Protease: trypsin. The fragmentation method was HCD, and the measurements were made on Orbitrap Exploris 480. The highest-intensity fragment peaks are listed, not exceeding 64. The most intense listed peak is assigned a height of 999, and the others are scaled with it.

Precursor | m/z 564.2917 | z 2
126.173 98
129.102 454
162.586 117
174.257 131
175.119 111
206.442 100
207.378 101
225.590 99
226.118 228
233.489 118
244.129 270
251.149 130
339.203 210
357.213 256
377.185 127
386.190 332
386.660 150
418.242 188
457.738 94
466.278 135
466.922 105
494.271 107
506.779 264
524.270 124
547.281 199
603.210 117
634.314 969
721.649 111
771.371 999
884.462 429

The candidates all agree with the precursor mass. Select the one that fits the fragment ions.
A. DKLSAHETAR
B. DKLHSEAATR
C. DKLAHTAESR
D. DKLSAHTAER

DKLHSEAATR (B).

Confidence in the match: 99%
Peak labels: 771.371 -> y7 | 634.314 -> y6 | 884.462 -> y8 | 386.190 -> y7^2 | 244.129 -> b2 | 506.779 -> y9^2 | 357.213 -> b3 | 226.118 -> b2-H2O | 339.203 -> b3-H2O | 547.281 -> y5 | 418.242 -> y4 | 466.278 -> a4 | 251.149 -> internal LH | 377.185 -> y7-H2O^2 | 175.119 -> y1 | 494.271 -> b4